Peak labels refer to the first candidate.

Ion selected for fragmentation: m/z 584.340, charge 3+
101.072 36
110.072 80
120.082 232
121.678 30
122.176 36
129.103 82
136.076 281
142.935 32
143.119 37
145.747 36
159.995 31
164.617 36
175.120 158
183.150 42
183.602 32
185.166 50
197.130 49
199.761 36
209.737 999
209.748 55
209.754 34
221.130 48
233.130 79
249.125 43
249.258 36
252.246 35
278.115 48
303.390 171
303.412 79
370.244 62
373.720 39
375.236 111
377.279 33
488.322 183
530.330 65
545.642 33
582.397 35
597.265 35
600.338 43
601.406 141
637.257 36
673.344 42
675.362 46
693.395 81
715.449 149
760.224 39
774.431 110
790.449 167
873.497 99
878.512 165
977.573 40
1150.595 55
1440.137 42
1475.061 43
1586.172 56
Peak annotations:
175.120 → y1 +R
375.236 → y3 +SL
488.322 → y4 +L
601.406 → y5 +L
715.449 → y6 +N
878.512 → y7 +Y
977.573 → y8 +V
675.362 → b5
774.431 → b6 +V
873.497 → b7 +V
1150.595 → b9 +YN
120.082 → imm. F
136.076 → imm. Y
Hits:
#1 KNRFEVVYNLLSLR (prob. 99%)
Molecular formula: C80H131N23O21 | Intensity explained: 36% | Bonds covered: 8 of 13 | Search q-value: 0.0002 | From protein: NADH dehydrogenase [ubiquinone] iron-sulfur protein 3, mitochondrial (ND-30, Q9VZU4) | Species: Drosophila melanogaster | Neutral mass: 1749.998 Da

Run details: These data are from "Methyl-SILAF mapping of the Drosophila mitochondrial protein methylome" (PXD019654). The sample material stems from Drosophila melanogaster. Peptides were produced with trypsin as the protease. These are HCD spectra.